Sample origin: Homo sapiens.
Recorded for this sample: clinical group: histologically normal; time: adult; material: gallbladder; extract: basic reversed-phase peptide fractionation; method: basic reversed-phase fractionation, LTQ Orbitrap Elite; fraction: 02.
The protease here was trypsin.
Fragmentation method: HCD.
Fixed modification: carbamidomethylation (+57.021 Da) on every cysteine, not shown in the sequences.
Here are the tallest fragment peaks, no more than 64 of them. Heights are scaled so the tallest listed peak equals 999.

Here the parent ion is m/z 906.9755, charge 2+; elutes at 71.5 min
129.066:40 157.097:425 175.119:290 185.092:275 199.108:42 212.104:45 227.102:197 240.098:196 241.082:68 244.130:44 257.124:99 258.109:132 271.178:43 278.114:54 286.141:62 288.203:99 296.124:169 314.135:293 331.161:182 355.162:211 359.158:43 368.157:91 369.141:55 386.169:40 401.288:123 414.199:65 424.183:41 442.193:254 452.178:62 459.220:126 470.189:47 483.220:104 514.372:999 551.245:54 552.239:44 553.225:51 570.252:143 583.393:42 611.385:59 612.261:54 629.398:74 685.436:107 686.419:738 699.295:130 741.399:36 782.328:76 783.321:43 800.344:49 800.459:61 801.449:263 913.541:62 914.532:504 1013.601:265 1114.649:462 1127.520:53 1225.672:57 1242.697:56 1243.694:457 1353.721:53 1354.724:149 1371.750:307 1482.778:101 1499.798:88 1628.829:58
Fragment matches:
| m/z | ion |
|---|---|
| 175.119 | y1+ |
| 288.203 | y2+ |
| 401.288 | y3+ |
| 514.372 | y4+ |
| 629.398 | y5+ |
| 686.419 | y6+ |
| 801.449 | y7+ |
| 914.532 | y8+ |
| 1013.601 | y9+ |
| 1114.649 | y10+ |
| 1243.694 | y11+ |
| 1371.750 | y12+ |
| 1499.798 | y13+ |
| 185.092 | b2+ |
| 314.135 | b3+ |
| 442.193 | b4+ |
| 570.252 | b5+ |
| 699.295 | b6+ |
| 800.344 | b7+ |
| 1127.520 | b10+ |
| 271.178 | y2-NH3+ |
| 1225.672 | y11-H2O+ |
| 1354.724 | y12-NH3+ |
| 1482.778 | y13-NH3+ |
| 741.399 | y13-H2O++ |
| 296.124 | b3-H2O+ |
| 424.183 | b4-H2O+ |
| 552.239 | b5-H2O+ |
| 553.225 | b5-NH3+ |
| 782.328 | b7-H2O+ |
| 783.321 | b7-NH3+ |
| 157.097 | a2+ |
| 286.141 | a3+ |
| 414.199 | a4+ |
| 199.108 | internal-PE-CO |
| 227.102 | internal-PE |
| 240.098 | internal-EQ-H2O |
| 257.124 | internal-QQ |
| 258.109 | internal-EQ |
| 355.162 | internal-PEQ |
| 359.158 | internal-QET |
| 368.157 | internal-EQQ-H2O |
| 386.169 | internal-EQQ |
| 483.220 | internal-PEQQ |
| 612.261 | internal-PEQQE |
Peptide: SPEQQETVLDGN(+0.98)LIIR
Conf.: near certain, 99%
Backbone bonds with an ion: 14 of 15
Protein's organism: Homo sapiens
Observed mass: 1811.936 Da